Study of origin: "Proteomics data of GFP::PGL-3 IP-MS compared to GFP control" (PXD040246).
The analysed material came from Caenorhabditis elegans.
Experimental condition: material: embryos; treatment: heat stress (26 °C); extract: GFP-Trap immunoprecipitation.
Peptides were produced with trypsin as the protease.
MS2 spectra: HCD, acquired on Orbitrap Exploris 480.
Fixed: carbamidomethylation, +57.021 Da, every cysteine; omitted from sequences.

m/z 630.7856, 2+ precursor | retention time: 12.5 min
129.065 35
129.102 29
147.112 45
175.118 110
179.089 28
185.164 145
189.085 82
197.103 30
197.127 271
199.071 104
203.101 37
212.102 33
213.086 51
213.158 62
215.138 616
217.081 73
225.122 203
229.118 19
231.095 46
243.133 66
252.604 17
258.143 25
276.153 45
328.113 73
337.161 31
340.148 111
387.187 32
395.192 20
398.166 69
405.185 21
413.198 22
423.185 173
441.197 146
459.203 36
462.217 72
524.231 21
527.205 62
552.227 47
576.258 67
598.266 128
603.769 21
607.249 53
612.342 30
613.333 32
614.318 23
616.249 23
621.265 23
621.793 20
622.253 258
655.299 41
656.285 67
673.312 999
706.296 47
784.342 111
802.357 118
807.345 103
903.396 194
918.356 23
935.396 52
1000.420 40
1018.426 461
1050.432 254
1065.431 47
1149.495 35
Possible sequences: {"EIDTEPNGEEK": "99%"}
Monoisotopic mass: 1259.5517 Da; Precursor error: +3.9 ppm; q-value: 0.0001; Protein: Trimethylguanosine synthase (tgs-1, Q94013); Protein's organism: Caenorhabditis elegans; Measured neutral mass: 1259.557 Da; Residues whose order the peaks leave open: E1-I2, G8-E9
Labelled peaks: 129.102 is y1-H2O, 147.112 is y1, 189.085 is int. DT-CO, 199.071 is int. DT-H2O, 203.101 is int. TE-CO, 212.102 is int. PN, 213.086 is int. TE-H2O, 215.138 is a2, 217.081 is int. DT, 225.122 is b2-H2O, 229.118 is int. ID, 231.095 is int. TE, 243.133 is b2, 258.143 is y2-H2O, 276.153 is y2, 337.161 is y6^2, 340.148 is b3-H2O, 387.187 is y3-H2O, 398.166 is int. EPNG, 441.197 is b4-H2O, 459.203 is b4, 462.217 is y4, 527.205 is int. PNGEE, 576.258 is y5, 655.299 is y6-H2O, 656.285 is y6-NH3, 673.312 is y6, 784.342 is y7-H2O, 802.357 is y7, 903.396 is y8, 1000.420 is y9-H2O, 1018.426 is y9